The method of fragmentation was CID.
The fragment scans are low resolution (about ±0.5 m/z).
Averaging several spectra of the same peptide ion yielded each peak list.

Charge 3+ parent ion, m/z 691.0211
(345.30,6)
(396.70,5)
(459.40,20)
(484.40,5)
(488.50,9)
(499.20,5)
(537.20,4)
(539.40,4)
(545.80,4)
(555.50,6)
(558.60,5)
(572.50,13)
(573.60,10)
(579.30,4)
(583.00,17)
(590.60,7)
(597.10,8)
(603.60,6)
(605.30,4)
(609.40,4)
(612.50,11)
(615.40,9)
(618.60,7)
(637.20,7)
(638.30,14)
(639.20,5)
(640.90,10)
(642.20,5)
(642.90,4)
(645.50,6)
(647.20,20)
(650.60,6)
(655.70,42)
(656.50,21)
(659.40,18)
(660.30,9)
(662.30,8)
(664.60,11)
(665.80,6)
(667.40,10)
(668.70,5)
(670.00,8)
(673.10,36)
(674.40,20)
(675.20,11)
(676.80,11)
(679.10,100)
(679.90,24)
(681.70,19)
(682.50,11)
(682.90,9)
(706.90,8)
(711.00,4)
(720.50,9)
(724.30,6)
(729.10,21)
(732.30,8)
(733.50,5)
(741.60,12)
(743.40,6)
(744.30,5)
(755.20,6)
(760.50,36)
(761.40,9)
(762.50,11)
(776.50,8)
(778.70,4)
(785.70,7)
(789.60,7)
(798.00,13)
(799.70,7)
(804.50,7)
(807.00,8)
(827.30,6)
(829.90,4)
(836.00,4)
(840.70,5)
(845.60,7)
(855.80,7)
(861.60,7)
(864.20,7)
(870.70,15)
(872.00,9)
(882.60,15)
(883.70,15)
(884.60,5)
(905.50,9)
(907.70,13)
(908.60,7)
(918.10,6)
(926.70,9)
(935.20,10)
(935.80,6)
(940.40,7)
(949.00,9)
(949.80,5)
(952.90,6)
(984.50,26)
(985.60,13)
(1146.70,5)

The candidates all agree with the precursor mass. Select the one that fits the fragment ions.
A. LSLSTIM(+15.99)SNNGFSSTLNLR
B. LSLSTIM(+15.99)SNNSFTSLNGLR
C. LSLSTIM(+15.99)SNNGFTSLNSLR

Select B (LSLSTIM(+15.99)SNNSFTSLNGLR). Matched fragment ions of the b and y series: 7 for A, 13 for B and 8 for C.

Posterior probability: 0.99
Annotation:
  345.30 y3
  459.40 y4
  484.40 b5-H2O
  539.40 b10^2
  572.50 y5
  583.00 b11^2
  615.40 b6
  655.70 y12^2
  659.40 y6
  660.30 y6+i
  729.10 y13^2
  741.60 b14-H2O^2
  760.50 y7
  761.40 y7+i
  762.50 b7
  798.00 b15-H2O^2
  807.00 b15^2
  836.00 y15^2
  907.70 y8
  908.60 y8+i
  949.00 b18^2
  1146.70 b11-H2O